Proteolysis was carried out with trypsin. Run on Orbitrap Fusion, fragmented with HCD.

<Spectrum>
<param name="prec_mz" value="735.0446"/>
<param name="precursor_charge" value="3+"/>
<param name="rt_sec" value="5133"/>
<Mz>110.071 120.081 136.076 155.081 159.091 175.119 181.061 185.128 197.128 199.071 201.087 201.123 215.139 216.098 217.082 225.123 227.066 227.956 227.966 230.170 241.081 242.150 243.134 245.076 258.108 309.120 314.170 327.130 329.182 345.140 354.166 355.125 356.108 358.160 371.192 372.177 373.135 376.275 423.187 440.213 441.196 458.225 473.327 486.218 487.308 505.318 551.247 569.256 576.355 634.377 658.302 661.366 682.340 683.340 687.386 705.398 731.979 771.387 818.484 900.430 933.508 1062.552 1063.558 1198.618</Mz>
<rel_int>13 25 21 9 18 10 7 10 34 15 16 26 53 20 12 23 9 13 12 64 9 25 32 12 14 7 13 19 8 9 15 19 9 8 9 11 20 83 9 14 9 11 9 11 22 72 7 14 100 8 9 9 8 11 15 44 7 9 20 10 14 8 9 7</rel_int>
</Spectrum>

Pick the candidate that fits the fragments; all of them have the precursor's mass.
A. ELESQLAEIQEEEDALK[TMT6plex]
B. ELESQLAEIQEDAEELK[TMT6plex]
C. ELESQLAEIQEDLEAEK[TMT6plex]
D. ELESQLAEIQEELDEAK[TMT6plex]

C fits best.

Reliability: confident, 99%
Fragment ions:
- 185.128: internal LA
- 199.071: internal ES-H2O
- 201.087: internal AE
- 215.139: a2
- 216.098: internal SQ
- 217.082: internal ES
- 225.123: b2-H2O
- 227.066: internal ED-H2O
- 230.170: intact tag
- 242.150: internal QL
- 243.134: b2
- 245.076: internal ED
- 258.108: internal QE
- 314.170: internal LAE
- 327.130: internal ESQ-H2O
- 329.182: internal SQL
- 345.140: internal ESQ
- 354.166: b3-H2O
- 355.125: internal QED-H2O
- 358.160: internal EDL
- 371.192: internal EIQ
- 372.177: b3
- 373.135: internal QED
- 376.275: y1
- 441.196: b4-H2O
- 458.225: internal LESQ
- 486.218: internal IQED
- 487.308: y2-H2O
- 505.318: y2
- 569.256: b5-H2O
- 576.355: y3
- 682.340: b6-H2O
- 687.386: y4-H2O
- 705.398: y4
- 771.387: b7
- 818.484: y5
- 900.430: b8
- 933.508: y6
- 1062.552: y7
- 1063.558: y7 isotope